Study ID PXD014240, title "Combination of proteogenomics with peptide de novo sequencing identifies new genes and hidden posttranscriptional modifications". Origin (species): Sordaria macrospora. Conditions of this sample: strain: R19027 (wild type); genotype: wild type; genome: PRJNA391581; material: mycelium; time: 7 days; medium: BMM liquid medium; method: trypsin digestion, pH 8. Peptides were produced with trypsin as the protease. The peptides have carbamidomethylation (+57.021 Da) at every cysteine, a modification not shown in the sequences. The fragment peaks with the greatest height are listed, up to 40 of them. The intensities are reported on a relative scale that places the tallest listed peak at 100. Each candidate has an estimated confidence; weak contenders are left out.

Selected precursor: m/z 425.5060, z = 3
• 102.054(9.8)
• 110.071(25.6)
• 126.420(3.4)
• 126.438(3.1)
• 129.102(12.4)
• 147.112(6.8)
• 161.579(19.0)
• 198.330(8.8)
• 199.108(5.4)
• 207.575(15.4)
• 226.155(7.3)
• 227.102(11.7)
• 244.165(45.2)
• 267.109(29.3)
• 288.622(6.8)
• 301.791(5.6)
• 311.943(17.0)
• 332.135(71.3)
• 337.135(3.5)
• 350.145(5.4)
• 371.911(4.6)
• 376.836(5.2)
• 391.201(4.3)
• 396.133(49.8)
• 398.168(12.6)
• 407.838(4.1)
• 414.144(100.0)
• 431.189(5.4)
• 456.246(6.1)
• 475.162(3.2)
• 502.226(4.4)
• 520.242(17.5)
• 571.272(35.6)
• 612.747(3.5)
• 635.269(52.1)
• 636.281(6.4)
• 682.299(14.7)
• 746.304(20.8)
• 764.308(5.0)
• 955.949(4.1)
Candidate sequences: {"HEM(+15.99)PEDEM(+15.99)PK": "99%"}
Modifications: oxidation on M3 and oxidation on M8; Chemical formula: C51H79N13O21S2; Matched intensity: 70%; Backbone bonds with an ion: 8 of 9; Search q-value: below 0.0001; From protein: Glutamate decarboxylase (SMACR_12755, A0A8S8ZNC3); Taxon: Sordaria macrospora; Precursor neutral mass: 1273.496 Da; Stretches of unproven order: H1-E2
Ions assigned:
b3: 414.14
y5: 635.27
b3-H2O: 396.13
y2: 244.17
y5-CH4SO: 571.27
b2: 267.11
H immonium: 110.07
y6-H2O: 746.30
y4: 520.24
b3^2: 207.58
y1-H2O: 129.10
internal PE: 227.10
E immonium: 102.05
y2-H2O: 226.16
y1: 147.11
y4-CH4SO: 456.25
internal PE-CO: 199.11
y7^2: 431.19
b3-CH4SO: 350.15
y6: 764.31
y3: 391.20